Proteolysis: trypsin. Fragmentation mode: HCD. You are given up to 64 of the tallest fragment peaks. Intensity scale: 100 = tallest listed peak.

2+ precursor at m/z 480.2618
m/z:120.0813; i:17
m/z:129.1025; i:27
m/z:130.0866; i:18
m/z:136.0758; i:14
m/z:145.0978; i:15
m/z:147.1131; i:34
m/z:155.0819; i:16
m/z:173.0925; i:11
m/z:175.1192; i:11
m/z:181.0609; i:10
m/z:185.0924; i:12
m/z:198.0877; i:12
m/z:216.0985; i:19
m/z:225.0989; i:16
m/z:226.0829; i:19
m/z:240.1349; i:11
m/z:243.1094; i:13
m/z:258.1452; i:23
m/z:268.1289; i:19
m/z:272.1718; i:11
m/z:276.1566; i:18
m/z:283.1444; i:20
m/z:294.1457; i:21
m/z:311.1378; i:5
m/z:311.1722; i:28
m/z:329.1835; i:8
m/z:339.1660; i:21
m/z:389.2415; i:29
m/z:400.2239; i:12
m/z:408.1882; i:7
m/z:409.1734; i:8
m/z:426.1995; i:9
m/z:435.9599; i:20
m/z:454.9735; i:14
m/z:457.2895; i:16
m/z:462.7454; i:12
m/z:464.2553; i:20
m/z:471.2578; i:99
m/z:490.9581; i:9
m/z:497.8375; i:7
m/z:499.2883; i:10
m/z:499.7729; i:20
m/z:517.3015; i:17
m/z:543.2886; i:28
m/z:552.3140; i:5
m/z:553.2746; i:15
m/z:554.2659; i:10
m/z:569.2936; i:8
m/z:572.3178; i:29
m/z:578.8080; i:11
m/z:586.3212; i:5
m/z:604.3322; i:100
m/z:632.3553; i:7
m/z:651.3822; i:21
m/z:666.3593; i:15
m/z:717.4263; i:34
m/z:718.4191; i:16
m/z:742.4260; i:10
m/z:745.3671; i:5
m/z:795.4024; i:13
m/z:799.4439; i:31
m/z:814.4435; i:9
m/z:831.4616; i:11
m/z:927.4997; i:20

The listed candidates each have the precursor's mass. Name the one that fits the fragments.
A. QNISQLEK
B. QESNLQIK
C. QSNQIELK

A fits best.

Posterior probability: 0.99
Matched peaks: 129.10 (y1-H2O), 130.09 (y1-NH3), 147.11 (y1), 198.09 (SQ-H2O internal), 216.10 (SQ internal), 225.10 (b2-H2O), 226.08 (b2-NH3), 243.11 (b2), 258.15 (y2-H2O), 276.16 (y2), 311.17 (ISQ-H2O internal), 329.18 (ISQ internal), 339.17 (b3-NH3), 389.24 (y3), 426.20 (b4-NH3), 471.26 (prec-H2O++), 499.29 (y4-H2O), 517.30 (y4), 553.27 (b5-H2O), 554.27 (b5-NH3), 586.32 (y5-H2O), 604.33 (y5), 666.36 (b6-H2O), 795.40 (b7-H2O), 814.44 (y7-NH3), 831.46 (y7)